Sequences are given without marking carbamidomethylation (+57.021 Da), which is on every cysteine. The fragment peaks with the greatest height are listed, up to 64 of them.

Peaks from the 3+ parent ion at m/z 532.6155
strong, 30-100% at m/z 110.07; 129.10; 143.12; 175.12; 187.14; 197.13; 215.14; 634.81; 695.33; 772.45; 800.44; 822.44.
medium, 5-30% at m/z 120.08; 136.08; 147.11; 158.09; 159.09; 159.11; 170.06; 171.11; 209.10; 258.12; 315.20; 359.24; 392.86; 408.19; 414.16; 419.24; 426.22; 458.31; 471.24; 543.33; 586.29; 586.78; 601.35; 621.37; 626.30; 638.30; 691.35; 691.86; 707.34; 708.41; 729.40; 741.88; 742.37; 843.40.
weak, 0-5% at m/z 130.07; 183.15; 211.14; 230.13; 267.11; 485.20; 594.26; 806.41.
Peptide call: ITIPTEFRPDNHR
How sure: almost certain, 99%
Molecular formula: C70H110N22O21 | Matched intensity: 48% | Backbone bonds with an ion: 8 of 12 | Neutral mass: 1594.825 Da
Marked peaks:
- y1+, 175.12
- y3+, 426.22
- y5+, 638.30
- y7++, 471.24
- y9++, 586.29
- y10++, 634.81
- y11++, 691.35
- y12++, 741.88
- b2+, 215.14
- y1-NH3+, 158.09
- y10-NH3++, 626.30
- b2-H2O+, 197.13
- a2+, 187.14
- IP-CO internal, 183.15
- IP internal, 211.14
- Imm-H, 110.07
- Imm-F, 120.08
- y11++ 13C, 691.86

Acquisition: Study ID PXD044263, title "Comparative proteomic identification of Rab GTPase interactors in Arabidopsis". Species sampled: Arabidopsis thaliana. Recorded for this sample: strain: Col-0; material: roots; treatment: naphthyl acetic acid; dose: 5 µM; time: 3 days after treatment (17 days growth); medium: 0.3x Murashige and Skoog, 1% sucrose, liquid; extract: anti-GFP co-immunoprecipitation of crosslinked microsomes. The protein sample was treated with trypsin for digestion. The peptides were measured on Q Exactive.